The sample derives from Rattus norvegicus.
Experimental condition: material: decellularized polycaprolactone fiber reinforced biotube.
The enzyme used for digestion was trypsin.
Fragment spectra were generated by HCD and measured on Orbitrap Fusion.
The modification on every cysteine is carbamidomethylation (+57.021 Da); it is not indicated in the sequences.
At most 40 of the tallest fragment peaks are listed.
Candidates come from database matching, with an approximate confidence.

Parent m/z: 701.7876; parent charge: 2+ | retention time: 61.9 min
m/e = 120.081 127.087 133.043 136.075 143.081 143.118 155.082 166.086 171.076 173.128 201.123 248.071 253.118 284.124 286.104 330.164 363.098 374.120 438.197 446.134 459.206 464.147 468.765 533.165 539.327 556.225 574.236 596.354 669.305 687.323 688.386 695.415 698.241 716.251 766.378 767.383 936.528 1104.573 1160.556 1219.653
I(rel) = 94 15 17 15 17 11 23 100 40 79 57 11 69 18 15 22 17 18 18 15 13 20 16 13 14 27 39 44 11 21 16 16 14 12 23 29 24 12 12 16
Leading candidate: SLEEDICSDTSF (prob. 0.99)
Modified residues: only the fixed ones
Chemical formula: C57H87N13O26S
Calculated mass: 1401.5606 Da
Precursor error: +0.0 ppm
Intensity explained: 60%
Bonds covered: 8 of 11
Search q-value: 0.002
From protein: Annexin A4 (Anxa4, P55260)
Peptide ends: one end was not made by the enzyme
Peak identities: {"Imm-F": 120.081, "Imm-C(cam)": 133.043, "y1": 166.086, "a2": 173.128, "b2": 201.123, "internal CS": 248.071, "y2": 253.118, "b3": 330.164, "internal CSD": 363.098, "internal EED": 374.120, "b4": 459.206, "internal CSDT": 464.147, "y5": 556.225, "b5": 574.236, "b6-H2O": 669.305, "b6": 687.323, "y6-H2O": 698.241, "y6": 716.251}